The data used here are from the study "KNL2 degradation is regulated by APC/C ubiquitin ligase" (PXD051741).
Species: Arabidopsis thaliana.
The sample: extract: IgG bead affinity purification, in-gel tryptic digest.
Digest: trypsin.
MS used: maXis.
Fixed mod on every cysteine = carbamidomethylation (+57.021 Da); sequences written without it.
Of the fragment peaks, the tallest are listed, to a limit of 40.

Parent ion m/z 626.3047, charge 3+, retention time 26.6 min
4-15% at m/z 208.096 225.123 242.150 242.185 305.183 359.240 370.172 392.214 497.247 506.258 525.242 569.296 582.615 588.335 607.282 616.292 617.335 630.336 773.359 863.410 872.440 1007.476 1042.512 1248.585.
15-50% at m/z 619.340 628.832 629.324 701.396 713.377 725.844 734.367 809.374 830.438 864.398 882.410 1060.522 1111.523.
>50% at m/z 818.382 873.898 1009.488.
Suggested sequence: IQGQTTHTFEDLNSSAK
P(correct): 99%
Runners-up: none found
Monoisotopic mass: 1875.8963 Da | Precursor error: -2.1 ppm | Bond coverage: 11 of 16 | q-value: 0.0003 | Precursor neutral mass: 1875.892 Da
Labelled peaks: 818.382 y15^2 | 873.898 y16-NH3^2 | 629.324 b6 | 1111.523 y10 | 809.374 y15-H2O^2 | 734.367 y7 | 882.410 y16^2 | 725.844 y13^2 | 619.340 y6 | 863.410 y8 | 506.258 y5 | 1248.585 y11 | 242.150 b2 | 392.214 y4 | 225.123 b2-NH3 | 305.183 y3